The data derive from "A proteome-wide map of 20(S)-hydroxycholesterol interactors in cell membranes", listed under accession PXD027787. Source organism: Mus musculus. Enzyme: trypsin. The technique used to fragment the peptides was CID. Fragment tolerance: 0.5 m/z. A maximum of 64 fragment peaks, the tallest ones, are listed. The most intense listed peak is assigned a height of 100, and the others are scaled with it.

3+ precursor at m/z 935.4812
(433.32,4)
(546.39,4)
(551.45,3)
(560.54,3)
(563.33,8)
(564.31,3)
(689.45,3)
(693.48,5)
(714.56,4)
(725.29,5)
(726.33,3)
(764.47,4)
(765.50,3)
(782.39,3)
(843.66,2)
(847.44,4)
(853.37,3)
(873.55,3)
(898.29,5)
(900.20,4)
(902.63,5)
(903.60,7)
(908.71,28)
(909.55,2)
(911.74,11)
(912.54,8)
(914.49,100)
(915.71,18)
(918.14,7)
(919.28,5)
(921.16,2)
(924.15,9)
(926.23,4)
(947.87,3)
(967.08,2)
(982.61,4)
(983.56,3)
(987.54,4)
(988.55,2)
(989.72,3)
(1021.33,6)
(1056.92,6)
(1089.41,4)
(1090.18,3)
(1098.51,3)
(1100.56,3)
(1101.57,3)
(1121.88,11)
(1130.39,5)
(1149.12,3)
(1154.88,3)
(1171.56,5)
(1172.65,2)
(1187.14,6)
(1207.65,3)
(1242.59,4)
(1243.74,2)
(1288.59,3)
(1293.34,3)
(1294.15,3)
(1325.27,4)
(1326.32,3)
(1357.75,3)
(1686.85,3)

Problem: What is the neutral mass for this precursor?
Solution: The m/z less the proton mass (1.00728), all multiplied by 3, is 2803.422 Da.

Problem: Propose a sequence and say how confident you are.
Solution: (tmt)-AFDYFNLAANAGNSHAM(ox)AFLGK(tmt)
Probability correct: 99%
Runners-up: none

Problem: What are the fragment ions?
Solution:
433.32  y2
546.39  y3
563.33  b3
564.31  b3 M+1
689.45  y11++
693.48  y4
714.56  b11++
764.47  y5
873.55  b5
911.74  y6 or b15++
982.61  y7
983.56  y7 M+1
987.54  b6
988.55  b6 M+1
1100.56  b7
1121.88  y19++
1171.56  b8
1172.65  b8 M+1
1242.59  b9
1243.74  b9 M+1
1686.85  y15-H2O

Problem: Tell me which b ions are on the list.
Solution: b3, b5, b6, b7, b8, b9 and b11.

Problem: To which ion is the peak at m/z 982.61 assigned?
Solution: Peak m/z 982.61 -> y7: the last 7 residues (AMAFLGK), charge 1+.